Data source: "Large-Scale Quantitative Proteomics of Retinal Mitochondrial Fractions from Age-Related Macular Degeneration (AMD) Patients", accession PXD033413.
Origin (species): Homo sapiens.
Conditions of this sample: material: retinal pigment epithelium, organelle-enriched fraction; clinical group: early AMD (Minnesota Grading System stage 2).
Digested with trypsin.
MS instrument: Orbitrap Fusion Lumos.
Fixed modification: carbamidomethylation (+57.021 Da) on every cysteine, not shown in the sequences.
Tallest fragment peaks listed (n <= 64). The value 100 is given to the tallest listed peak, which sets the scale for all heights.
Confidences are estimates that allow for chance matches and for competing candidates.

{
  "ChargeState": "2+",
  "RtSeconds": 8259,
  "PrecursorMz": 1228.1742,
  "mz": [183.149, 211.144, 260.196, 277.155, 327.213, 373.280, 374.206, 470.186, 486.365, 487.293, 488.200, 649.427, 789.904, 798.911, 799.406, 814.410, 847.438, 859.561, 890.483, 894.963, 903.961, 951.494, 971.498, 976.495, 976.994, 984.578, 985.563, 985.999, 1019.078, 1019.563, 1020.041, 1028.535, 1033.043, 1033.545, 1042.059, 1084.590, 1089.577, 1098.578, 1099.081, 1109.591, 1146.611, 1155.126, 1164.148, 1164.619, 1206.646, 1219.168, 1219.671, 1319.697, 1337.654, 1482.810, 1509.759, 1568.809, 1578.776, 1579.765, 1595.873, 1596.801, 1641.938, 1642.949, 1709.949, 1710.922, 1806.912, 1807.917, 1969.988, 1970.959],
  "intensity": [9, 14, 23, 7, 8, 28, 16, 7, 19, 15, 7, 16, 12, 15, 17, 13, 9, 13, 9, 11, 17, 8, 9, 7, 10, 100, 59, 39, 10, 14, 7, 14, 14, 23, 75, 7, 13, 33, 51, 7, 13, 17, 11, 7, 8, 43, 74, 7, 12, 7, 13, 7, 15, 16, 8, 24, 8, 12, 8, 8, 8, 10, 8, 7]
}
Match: EKDN(deam)GIRPPSLETASPLYLLLK [confident]
Mods: deamidation on N4
Theoretical neutral mass: 2454.3370 Da
Precursor mass error: -1.3 ppm
Bond coverage: 11 of 21
Taxon: Homo sapiens
Order taken from the database: E1-N4, G5-R7, P8-E12, T13-A14
Peak labels:
PL-CO internal	183.149
PL internal	211.144
y2	260.196
LY internal	277.155
GIR internal	327.213
y3	373.280
PLY internal	374.206
b4-H2O	470.186
y4	486.365
PLYL internal	487.293
b4	488.200
y5	649.427
b15-H2O²⁺	789.904
b15²⁺	798.911
b15²⁺ 13C	799.406
b7	814.410
b16²⁺	847.438
y7	859.561
b17-H2O²⁺	894.963
b17²⁺	903.961
b18-H2O²⁺	976.495
b18-NH3²⁺	976.994
y18²⁺	984.578
b19-H2O²⁺	1033.043
b19-NH3²⁺	1033.545
b19²⁺	1042.059
b20-H2O²⁺	1089.577
b20²⁺	1098.578
b20²⁺ 13C	1099.081
b21-NH3²⁺	1146.611
b21²⁺	1155.126
parent-H2O²⁺	1219.168
parent-NH3²⁺	1219.671
b12	1337.654
b14	1509.759
b15-H2O	1578.776
b15-NH3	1579.765
b15	1596.801
y15	1641.938
y15 13C	1642.949
b17	1806.912
b17 13C	1807.917
b18	1969.988